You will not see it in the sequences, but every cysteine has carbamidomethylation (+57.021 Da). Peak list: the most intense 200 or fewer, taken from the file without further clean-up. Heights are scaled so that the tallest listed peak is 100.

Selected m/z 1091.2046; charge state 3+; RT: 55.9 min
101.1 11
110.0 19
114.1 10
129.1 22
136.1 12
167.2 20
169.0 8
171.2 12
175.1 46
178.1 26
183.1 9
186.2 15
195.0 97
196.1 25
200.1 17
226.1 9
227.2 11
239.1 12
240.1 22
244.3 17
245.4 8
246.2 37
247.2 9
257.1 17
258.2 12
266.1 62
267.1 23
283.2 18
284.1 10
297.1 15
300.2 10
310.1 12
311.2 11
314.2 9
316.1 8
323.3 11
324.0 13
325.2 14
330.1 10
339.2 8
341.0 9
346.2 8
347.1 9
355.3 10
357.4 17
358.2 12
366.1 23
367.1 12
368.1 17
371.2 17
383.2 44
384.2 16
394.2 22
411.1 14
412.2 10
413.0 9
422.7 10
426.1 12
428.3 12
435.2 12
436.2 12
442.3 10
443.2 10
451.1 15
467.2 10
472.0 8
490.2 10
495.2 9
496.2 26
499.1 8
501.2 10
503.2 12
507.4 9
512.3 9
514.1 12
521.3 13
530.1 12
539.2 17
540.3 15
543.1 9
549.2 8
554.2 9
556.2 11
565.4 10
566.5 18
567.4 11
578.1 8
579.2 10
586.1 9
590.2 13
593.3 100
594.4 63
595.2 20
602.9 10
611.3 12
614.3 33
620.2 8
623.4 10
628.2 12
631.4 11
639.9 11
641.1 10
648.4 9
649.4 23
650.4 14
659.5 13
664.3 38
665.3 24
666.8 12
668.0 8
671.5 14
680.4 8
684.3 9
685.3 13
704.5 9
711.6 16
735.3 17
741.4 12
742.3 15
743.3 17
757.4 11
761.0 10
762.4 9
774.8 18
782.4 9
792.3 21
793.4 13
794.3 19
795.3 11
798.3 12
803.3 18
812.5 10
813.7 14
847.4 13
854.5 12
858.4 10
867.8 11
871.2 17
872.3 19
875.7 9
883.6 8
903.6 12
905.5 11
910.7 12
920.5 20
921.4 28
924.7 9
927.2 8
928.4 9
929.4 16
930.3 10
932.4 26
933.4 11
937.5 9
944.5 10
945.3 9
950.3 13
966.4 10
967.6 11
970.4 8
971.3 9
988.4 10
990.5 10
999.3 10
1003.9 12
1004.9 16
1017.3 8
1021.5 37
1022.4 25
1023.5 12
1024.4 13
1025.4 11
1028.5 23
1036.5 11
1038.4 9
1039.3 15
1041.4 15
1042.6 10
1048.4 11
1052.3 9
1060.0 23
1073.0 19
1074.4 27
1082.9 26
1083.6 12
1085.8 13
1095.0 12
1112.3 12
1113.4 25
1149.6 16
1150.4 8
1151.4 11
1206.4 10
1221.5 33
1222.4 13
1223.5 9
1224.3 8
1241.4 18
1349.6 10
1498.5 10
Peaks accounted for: {"175.1": "y1 +R", "246.2": "y2 +A", "383.2": "y3 +H", "496.2": "y4 +I", "593.3": "y5 +P", "664.3": "y6 +A", "792.3": "y7 +Q", "920.5": "y8 +Q", "1021.5": "y9 +T", "1149.6": "y10 +Q", "195.0": "b2 +GH", "266.1": "b3 +A", "394.2": "b4 +Q", "451.1": "b5 +G", "614.3": "b6 +Y", "742.3": "b7 +Q", "871.2": "b8 +E", "928.4": "b9 +G", "1041.4": "b10 +L", "1024.4": "b10-NH3", "366.1": "y3-NH3 or a4", "110.0": "imm H", "136.1": "imm Y", "384.2": "y3 iso1", "793.4": "y7 iso1", "1022.4": "y9 iso1", "1025.4": "b10-NH3 iso1", "1042.6": "b10 iso1", "1150.4": "y10 iso1"}
Possible identities:
1. GHAQGYQEGLAQGLEQGQAQAQTQQAPIHAR (99%)
Mass error: +1.3 ppm; Bonds covered: 19 of 30; Order taken from the database: G1-H2, A11-A21

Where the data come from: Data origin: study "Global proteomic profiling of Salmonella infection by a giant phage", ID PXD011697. Species of origin: Salmonella phage SPN3US. The sample: material: cells; medium: M9CA medium with glucose. Digestion enzyme: trypsin. Data were collected on Orbitrap Fusion Lumos. Fragment m/z values are accurate only to about 0.5.